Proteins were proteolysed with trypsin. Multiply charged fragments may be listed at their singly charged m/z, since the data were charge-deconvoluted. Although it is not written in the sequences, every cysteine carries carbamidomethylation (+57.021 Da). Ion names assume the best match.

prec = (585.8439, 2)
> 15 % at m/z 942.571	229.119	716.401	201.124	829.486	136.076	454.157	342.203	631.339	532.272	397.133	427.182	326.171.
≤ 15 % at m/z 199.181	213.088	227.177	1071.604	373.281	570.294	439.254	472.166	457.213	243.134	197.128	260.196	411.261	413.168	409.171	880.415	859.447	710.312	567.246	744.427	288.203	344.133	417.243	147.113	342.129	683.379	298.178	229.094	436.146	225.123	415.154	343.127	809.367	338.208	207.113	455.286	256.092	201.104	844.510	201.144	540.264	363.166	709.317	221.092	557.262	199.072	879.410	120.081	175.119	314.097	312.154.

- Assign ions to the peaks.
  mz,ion
147.113,y1 +K
260.196,y2 +L
373.281,y3 +I
716.401,y6 +MPD
829.486,y7 +L
942.571,y8 +L
1071.604,y9 +E
229.119,b2 +VE
342.203,b3 +L
455.286,b4 +L
683.379,b6 +MP
201.124,a2
199.181,int. LL-CO
213.088,int. PD
225.123,int. EL-H2O
227.177,int. LL
243.134,int. EL
326.171,int. PDI
439.254,int. PDIL
457.213,int. LMPD

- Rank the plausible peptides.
  VELLMPDILK, almost certain, 99%

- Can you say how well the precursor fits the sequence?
  The calculated value is m/z 585.8438, and the resulting error is +0.2 ppm.

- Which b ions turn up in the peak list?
  b2, b3, b4 and b6.